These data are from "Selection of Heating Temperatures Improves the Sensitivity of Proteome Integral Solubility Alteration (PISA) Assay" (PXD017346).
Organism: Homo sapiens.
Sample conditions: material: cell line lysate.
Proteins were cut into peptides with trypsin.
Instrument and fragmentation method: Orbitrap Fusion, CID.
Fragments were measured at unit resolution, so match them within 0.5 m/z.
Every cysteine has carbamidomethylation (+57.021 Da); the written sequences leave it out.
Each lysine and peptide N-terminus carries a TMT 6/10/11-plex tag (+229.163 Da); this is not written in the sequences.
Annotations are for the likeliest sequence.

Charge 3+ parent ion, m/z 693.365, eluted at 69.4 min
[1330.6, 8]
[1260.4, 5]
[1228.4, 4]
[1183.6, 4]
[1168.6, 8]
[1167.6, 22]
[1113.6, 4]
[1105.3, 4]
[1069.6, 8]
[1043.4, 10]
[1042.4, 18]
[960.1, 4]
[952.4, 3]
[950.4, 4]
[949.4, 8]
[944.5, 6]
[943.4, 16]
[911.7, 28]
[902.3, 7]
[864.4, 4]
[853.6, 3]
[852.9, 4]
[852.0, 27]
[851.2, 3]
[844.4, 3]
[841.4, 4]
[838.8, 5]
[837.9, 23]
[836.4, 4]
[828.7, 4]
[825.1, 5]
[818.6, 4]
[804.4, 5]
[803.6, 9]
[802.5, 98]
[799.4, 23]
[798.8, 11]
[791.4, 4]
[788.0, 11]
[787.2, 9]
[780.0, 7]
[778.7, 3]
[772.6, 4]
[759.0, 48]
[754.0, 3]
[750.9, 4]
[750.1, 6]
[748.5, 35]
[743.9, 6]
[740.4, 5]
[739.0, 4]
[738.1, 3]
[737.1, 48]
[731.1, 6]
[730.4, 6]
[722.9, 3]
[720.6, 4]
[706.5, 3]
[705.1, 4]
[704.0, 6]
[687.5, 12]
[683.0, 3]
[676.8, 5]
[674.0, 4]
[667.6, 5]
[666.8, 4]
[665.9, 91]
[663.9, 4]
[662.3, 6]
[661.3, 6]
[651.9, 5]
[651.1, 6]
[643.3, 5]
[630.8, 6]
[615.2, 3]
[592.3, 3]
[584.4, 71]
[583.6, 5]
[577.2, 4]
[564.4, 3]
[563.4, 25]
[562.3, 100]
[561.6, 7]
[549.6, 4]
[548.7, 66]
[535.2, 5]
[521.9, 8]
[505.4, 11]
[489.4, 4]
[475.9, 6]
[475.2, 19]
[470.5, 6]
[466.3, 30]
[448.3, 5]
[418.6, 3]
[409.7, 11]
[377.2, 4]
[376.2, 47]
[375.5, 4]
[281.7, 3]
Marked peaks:
376.2,y1
505.4,y2
562.3,y3
748.5,y4
841.4,b5
1069.6,b7
1183.6,b8
1330.6,b9
665.9,b9^2
759.0,b10^2
787.2,b11^2
852.0,b12^2
687.5,p-H2O^3
377.2,y1 13C
563.4,y3 13C
Top candidate: VMAYFVENFWGEK
Probability correct: 99%
PTMs: only the fixed ones
Elemental formula: C94[13C]8H146N18[15N]2O24S
Matched intensity: 34%
Protein: F-BAR domain only protein 2 (FCHO2, Q0JRZ9)
Measured neutral mass: 2077.073 Da